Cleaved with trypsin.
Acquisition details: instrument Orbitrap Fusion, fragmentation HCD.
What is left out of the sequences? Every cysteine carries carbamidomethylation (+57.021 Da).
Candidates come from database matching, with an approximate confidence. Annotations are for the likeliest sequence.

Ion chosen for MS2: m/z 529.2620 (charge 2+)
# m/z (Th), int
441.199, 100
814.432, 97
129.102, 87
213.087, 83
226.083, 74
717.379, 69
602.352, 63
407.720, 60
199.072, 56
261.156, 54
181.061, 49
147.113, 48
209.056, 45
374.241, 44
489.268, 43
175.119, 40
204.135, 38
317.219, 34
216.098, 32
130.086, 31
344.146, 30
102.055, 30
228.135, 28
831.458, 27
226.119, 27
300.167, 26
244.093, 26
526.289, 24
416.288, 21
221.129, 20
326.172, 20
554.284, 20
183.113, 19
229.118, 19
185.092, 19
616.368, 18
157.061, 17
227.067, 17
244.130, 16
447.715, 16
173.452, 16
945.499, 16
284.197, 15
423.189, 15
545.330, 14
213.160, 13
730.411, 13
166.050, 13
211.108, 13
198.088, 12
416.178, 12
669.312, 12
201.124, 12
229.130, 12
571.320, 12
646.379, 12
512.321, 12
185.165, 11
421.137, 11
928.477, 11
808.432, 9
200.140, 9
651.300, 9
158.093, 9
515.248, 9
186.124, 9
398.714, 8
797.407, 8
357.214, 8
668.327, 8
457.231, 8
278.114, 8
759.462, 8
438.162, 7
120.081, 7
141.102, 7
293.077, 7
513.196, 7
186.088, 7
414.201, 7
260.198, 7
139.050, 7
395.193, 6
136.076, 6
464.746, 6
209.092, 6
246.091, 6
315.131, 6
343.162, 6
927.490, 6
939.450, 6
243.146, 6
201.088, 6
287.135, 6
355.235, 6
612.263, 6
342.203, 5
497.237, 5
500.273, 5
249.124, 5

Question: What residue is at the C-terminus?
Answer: Lysine (K).

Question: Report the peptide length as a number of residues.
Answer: A total of 9 residues.

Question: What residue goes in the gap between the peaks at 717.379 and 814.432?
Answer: The observed gap, 97.053, agrees with the residue mass of proline (P), 97.053.

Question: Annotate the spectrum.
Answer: 147.113 is y1 +K; 261.156 is y2 +N; 374.241 is y3 +L; 489.268 is y4 +D; 602.352 is y5 +L; 717.379 is y6 +D; 814.432 is y7 +P; 407.720 is y7²⁺; 928.477 is y8 +N; 464.746 is y8²⁺; 244.093 is b2 +EN; 129.102 is y1-H2O; 130.086 is y1-NH3; 243.146 is y2-H2O; 244.130 is y2-NH3; 357.214 is y3-NH3; 797.407 is y7-NH3; 398.714 is y7-H2O²⁺; 226.083 is b2-H2O; 227.067 is b2-NH3; 438.162 is b4-H2O; 102.055 is a1; 216.098 is a2; 326.172 is PDL internal; 342.203 is LDL internal; 343.162 is DLN internal; 344.146 is DLD internal; 441.199 is PDLD internal; 457.231 is DLDL internal; 554.284 is PDLDL internal; 668.327 is PDLDLN internal

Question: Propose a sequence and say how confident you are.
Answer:
* ENPDLDLNK	0.99
Further peaks fit a co-eluting peptide: INTNAEVLGK [z=2] - 204.135 is y2; 228.135 is b2; 317.219 is y3; 416.288 is y4; 545.330 is y5; 616.368 is y6; 730.411 is y7; 831.458 is y8; 945.499 is y9